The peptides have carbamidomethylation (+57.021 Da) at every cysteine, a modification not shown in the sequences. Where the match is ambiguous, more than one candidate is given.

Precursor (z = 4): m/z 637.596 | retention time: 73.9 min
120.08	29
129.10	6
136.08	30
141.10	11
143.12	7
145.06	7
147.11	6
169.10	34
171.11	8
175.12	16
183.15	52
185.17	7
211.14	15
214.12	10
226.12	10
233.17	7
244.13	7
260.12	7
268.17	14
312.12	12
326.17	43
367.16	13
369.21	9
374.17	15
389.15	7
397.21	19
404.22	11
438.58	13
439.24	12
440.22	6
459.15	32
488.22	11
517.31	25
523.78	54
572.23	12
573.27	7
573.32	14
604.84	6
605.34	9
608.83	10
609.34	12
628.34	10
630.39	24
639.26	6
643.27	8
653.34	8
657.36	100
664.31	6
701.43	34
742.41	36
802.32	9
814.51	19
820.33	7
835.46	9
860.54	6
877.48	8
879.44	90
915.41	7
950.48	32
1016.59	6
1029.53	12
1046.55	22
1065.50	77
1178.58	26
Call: LGMTNFLTSVGLPAVPQMVYRPR
How sure: good
Elemental formula: C115H187N31O30S2 | Monoisotopic mass: 2546.3502 Da | Intensity explained: 35% | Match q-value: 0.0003 | Neutral mass: 2546.355 Da | Residues the ladder does not order: L1-G2, M3-F6, L7-T8, S9-V10, G11-L12, P16-P22
Assignments: 120.08 imm. F, 136.08 imm. Y, 143.12 a2, 171.11 b2, 175.12 y1, 226.12 int. SVG-H2O, 244.13 int. SVG, 268.17 int. GLP, 438.58 y11+++, 523.78 y8++, 573.32 y9++, 608.83 y10++, 609.34 y10++ 13C, 657.36 y11++, 664.31 b6, 742.41 y13++, 835.46 y15++, 877.48 y16-NH3++, 1029.53 y8-NH3, 1046.55 y8

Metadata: Protease for the digest: trypsin. Fragmentation was carried out by HCD, with Orbitrap Exploris 480 as the instrument.